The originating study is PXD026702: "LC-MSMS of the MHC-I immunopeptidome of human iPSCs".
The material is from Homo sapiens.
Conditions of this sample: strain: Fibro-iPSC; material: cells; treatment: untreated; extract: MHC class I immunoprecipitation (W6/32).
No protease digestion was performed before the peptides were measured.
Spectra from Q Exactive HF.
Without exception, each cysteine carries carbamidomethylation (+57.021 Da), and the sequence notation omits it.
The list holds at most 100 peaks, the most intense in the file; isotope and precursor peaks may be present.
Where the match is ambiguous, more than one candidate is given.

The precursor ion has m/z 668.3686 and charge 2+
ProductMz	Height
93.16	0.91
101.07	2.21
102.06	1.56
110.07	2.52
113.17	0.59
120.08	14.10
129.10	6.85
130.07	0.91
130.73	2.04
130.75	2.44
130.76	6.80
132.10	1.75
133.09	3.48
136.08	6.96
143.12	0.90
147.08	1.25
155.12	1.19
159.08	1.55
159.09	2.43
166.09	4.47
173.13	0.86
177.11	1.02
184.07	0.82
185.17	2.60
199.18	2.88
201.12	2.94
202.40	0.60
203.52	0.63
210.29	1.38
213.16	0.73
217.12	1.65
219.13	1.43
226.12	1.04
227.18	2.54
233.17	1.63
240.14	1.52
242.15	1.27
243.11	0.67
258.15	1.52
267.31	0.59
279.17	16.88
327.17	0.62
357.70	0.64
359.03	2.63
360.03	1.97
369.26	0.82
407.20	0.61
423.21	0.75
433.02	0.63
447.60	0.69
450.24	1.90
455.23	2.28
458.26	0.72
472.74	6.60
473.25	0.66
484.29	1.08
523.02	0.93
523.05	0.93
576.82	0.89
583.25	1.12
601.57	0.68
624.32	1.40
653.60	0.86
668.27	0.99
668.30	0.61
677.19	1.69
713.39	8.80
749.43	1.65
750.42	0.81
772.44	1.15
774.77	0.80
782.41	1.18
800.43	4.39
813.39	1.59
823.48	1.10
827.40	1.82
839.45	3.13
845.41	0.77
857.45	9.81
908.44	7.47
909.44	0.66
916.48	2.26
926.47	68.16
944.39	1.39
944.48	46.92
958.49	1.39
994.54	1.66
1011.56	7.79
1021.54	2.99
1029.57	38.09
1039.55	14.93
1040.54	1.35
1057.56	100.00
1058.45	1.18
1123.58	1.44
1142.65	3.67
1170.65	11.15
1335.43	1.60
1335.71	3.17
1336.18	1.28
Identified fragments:
mz,ion
166.09,y1 +F
279.17,y2 +L
1123.58,y10
213.16,b2 +LV
369.26,b3 +R
484.29,b4 +D
713.39,b6 +TQ
800.43,b7 +S
857.45,b8 +G
944.48,b9 +S
472.74,b9++
1057.56,b10 +L
1170.65,b11 +L
782.41,b7-H2O
839.45,b8-H2O
926.47,b9-H2O
1039.55,b10-H2O
1040.54,b10-NH3
576.82,b11-H2O++
185.17,a2
772.44,a7
916.48,a9
1029.57,a10
1142.65,a11
173.13,int(SL-CO)
199.18,int(LL-CO)
201.12,int(SL)
227.18,int(LL)
240.14,int(GSL-H2O)
258.15,int(GSL)
101.07,imm. Q
120.08,imm. F
473.25,b9++ isotope
Candidate: LVRDTQSGSLLF (confidence 0.99)
Modifications: none
Elemental formula: C59H98N16O19
Calculated monoisotopic mass: 1334.7194 Da
Mass error: +2.4 ppm
Intensity explained: 76%
Cleavages seen: 9 of 11
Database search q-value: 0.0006
Source protein: Serpin H1 (SERPINH1, P50454)
Protein positions: 391-402
Species: Homo sapiens
Residues the ladder does not order: L1-V2, T5-Q6